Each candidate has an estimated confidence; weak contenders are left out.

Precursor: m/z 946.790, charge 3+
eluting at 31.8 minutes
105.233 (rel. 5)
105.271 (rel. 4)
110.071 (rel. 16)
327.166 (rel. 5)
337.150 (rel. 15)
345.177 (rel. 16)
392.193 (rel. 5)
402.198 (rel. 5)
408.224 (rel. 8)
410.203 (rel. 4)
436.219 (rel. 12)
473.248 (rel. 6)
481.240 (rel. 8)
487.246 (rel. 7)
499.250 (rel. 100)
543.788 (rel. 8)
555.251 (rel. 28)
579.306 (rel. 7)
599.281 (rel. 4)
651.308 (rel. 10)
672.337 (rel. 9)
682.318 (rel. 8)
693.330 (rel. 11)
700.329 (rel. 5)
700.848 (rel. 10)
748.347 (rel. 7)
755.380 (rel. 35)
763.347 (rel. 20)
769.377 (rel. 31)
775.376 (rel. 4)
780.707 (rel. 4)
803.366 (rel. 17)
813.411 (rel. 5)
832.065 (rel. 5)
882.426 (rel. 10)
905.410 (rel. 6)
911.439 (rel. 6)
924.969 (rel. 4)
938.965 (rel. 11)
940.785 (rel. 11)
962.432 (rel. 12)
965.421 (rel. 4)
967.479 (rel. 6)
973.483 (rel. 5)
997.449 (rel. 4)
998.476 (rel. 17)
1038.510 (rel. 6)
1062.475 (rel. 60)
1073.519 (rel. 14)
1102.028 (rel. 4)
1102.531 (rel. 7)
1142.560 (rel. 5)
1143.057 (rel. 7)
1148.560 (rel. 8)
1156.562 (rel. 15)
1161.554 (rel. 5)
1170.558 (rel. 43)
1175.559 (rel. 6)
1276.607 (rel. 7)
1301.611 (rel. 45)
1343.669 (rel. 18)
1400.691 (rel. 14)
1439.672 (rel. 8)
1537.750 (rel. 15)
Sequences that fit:
* REGPDAHPILAADGHPELGPDGHPGPGTA, probability 0.99
PTMs: none
Chemical formula: C122H184N38O41
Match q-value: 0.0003
Protein match: Integrin alpha-7 (ITGA7, Q13683)
Species: Homo sapiens
Residues whose order the peaks leave open: R1-D5, A6-H7, P8-I9, A12-D13, P16-E17, P20-D21, P26-A29
Annotation:
105.233 (rel. 5) ?
105.271 (rel. 4) ?
110.071 (rel. 16) imm. H
327.166 (rel. 5) y4-H2O+
337.150 (rel. 15) ?
345.177 (rel. 16) y4+
392.193 (rel. 5) ?
402.198 (rel. 5) y5+
408.224 (rel. 8) ?
410.203 (rel. 4) internal-PGPGT
436.219 (rel. 12) ?
473.248 (rel. 6) ?
481.240 (rel. 8) y6-H2O+
487.246 (rel. 7) b9++
499.250 (rel. 100) y6+
543.788 (rel. 8) b10++
555.251 (rel. 28) b5+
579.306 (rel. 7) b11++
599.281 (rel. 4) ?
651.308 (rel. 10) y14++
672.337 (rel. 9) b13++
682.318 (rel. 8) ?
693.330 (rel. 11) y8+
700.329 (rel. 5) ?
700.848 (rel. 10) b14++
748.347 (rel. 7) y16++
755.380 (rel. 35) ?
763.347 (rel. 20) b7+
769.377 (rel. 31) b15++
775.376 (rel. 4) ?
780.707 (rel. 4) ?
803.366 (rel. 17) ?
813.411 (rel. 5) ?
832.065 (rel. 5) ?
882.426 (rel. 10) b17++
905.410 (rel. 6) y10+
911.439 (rel. 6) ?
924.969 (rel. 4) ?
938.965 (rel. 11) b18++
940.785 (rel. 11) precursor-H2O+++
962.432 (rel. 12) y11+
965.421 (rel. 4) ?
967.479 (rel. 6) b19++
973.483 (rel. 5) b9+
997.449 (rel. 4) ?
998.476 (rel. 17) ?
1038.510 (rel. 6) y22++
1062.475 (rel. 60) ?
1073.519 (rel. 14) b21++
1102.028 (rel. 4) b22++
1102.531 (rel. 7) b22++ isotope
1142.560 (rel. 5) y24++
1143.057 (rel. 7) y24++ isotope
1148.560 (rel. 8) ?
1156.562 (rel. 15) ?
1161.554 (rel. 5) b23-H2O++
1170.558 (rel. 43) b23++
1175.559 (rel. 6) ?
1276.607 (rel. 7) ?
1301.611 (rel. 45) y14+
1343.669 (rel. 18) b13+
1400.691 (rel. 14) b14+
1439.672 (rel. 8) ?
1537.750 (rel. 15) b15+

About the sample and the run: In terms of species, the sample is from Homo sapiens. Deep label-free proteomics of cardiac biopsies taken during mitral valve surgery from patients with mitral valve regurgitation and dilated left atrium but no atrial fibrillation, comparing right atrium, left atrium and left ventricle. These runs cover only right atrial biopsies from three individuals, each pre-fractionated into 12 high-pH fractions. Sample conditions: material: right atrium biopsy; clinical group: mitral valve regurgitation; fraction: 10. Digest: trypsin. Tandem mass spectra were obtained on Q Exactive by means of HCD fragmentation.